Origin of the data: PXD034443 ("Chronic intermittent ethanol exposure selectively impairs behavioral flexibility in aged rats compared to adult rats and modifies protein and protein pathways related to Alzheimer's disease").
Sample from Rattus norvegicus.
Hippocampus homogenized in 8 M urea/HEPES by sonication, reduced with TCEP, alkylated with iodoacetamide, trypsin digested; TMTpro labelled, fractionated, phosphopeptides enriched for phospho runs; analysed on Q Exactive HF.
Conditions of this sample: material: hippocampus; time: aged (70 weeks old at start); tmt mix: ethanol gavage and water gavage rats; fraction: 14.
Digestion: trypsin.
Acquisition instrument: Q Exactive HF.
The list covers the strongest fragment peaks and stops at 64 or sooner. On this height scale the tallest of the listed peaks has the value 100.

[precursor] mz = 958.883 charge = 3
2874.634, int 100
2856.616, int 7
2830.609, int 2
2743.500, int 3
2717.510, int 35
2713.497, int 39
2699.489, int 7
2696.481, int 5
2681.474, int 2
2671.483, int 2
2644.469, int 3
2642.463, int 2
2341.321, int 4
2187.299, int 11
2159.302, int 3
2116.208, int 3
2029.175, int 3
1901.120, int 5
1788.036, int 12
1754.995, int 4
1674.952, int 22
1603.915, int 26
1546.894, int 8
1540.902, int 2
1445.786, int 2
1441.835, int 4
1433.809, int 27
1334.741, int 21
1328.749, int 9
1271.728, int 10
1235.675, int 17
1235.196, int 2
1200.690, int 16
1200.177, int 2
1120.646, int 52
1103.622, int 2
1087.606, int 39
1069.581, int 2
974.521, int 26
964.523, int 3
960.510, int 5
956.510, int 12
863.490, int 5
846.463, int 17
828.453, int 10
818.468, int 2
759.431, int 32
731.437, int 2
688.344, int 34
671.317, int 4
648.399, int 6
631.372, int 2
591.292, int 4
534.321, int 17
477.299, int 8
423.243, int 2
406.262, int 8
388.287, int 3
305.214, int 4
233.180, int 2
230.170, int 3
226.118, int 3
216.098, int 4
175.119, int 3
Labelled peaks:
m/z 175.119: y1
m/z 591.292: y5
m/z 688.344: y6
m/z 1120.646: y7
m/z 1235.675: y8
m/z 1334.741: y9
m/z 1433.809: y10
m/z 1546.894: y11
m/z 1603.915: y12
m/z 1674.952: y13
m/z 1788.036: y14
m/z 1901.120: y15
m/z 2029.175: y16
m/z 2116.208: y17
m/z 2341.321: y19
m/z 1235.196: y21++
m/z 406.262: b1
m/z 477.299: b2
m/z 534.321: b3
m/z 631.372: b4
m/z 759.431: b5
m/z 846.463: b6
m/z 974.521: b7
m/z 1087.606: b8
m/z 1200.690: b9
m/z 1271.728: b10
m/z 1328.749: b11
m/z 1441.835: b12
m/z 1540.902: b13
m/z 1754.995: b15
m/z 2187.299: b16
m/z 671.317: y6-NH3
m/z 1103.622: y7-NH3
m/z 828.453: b6-H2O
m/z 956.510: b7-H2O
m/z 731.437: a5
m/z 818.468: a6
m/z 2159.302: a16
m/z 2874.634: precursor
m/z 216.098: internal-QS
m/z 226.118: internal-PQ
m/z 305.214: cleaved tag
First choice: [TMTpro]-TAGPQSQLLAGIVVDK[TMTpro]PPSTMR (0.99)
Formula: C114[13C]14H218N30[15N]4O37S; Calculated mass: 2873.6294 Da; Intensity explained: 81%; Bonds covered: 18 of 21; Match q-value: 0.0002; Order taken from the database: P18-M21